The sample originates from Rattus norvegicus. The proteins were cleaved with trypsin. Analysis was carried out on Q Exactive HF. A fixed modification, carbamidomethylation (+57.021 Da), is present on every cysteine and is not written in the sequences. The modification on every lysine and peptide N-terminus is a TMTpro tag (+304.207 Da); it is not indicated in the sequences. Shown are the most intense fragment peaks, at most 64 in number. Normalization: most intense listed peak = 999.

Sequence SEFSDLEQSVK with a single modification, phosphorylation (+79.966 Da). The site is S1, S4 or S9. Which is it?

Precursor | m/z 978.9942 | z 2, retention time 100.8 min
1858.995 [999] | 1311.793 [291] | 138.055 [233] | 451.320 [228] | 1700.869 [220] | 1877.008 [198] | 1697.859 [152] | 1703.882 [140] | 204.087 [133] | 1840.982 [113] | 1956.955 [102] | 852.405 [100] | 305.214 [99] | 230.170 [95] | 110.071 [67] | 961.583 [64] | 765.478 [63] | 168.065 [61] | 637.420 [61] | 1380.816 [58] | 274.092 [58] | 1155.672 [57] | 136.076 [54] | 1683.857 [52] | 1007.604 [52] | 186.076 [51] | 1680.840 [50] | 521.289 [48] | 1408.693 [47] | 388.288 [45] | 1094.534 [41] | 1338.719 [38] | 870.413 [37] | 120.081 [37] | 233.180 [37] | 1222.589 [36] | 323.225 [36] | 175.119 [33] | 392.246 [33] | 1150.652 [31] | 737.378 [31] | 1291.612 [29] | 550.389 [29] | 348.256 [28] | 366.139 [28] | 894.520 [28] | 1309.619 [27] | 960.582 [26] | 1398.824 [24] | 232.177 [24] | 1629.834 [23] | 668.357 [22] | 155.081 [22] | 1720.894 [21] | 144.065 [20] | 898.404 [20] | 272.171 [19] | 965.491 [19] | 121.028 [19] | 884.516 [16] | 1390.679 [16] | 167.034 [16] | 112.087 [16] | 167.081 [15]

The residue carrying it is S4: SEFS[+79.9663]DLEQSVK. The assignment to S4 agrees with b1 at 392.246, b2 at 521.289 and b3 at 668.357, while the assignment to S1 does not. On the basis of y3 at 637.420, y4 at 765.478 and y6 at 1007.604, the site that fits is S4, not S9.

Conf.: confident, 99%
Labelled peaks:
F immonium: 120.081
tag ion: 305.214
b1: 392.246
y1: 451.320
b2: 521.289
y2: 550.389
y3: 637.420
b3: 668.357
b4-H3PO4: 737.378
y4: 765.478
b5-H3PO4: 852.405
y5: 894.520
b6-H3PO4: 965.491
y6: 1007.604
b7-H3PO4: 1094.534
b8-H3PO4: 1222.589
b9-H3PO4: 1309.619
y9-H3PO4: 1338.719
b10-H3PO4: 1408.693